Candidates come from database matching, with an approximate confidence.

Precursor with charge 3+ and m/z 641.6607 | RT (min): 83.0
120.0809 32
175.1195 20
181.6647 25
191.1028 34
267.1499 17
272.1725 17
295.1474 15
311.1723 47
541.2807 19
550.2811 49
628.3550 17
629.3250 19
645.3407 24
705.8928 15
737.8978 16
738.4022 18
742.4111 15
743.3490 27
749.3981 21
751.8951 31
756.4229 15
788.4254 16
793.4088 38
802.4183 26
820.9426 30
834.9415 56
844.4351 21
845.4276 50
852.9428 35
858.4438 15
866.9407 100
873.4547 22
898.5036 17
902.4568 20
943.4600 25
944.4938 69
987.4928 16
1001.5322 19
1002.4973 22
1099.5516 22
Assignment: LRDLM(+15.99)SW(+3.99)VDRPITETA
Estimated probability: 40%
Could also be: nothing close
Fragment assignments:
* 191.1028 = y2
* 645.3407 = b5
* 751.8951 = b12²⁺
* 793.4088 = b13-H2O²⁺
* 802.4183 = b13²⁺
* 858.4438 = b7-CH4SO
* 866.9407 = b14²⁺
* 902.4568 = y8
* 1001.5322 = y9

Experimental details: Species: Mycobacterium tuberculosis H37Rv. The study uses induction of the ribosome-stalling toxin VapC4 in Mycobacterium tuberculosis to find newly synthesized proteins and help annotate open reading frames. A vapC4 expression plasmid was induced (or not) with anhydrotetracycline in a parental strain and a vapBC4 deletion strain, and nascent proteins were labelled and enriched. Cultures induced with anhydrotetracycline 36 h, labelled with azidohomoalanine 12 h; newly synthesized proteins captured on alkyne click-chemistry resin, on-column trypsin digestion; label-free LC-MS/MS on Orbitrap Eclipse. Enzyme used for proteolysis: trypsin. Data were collected on Orbitrap Eclipse.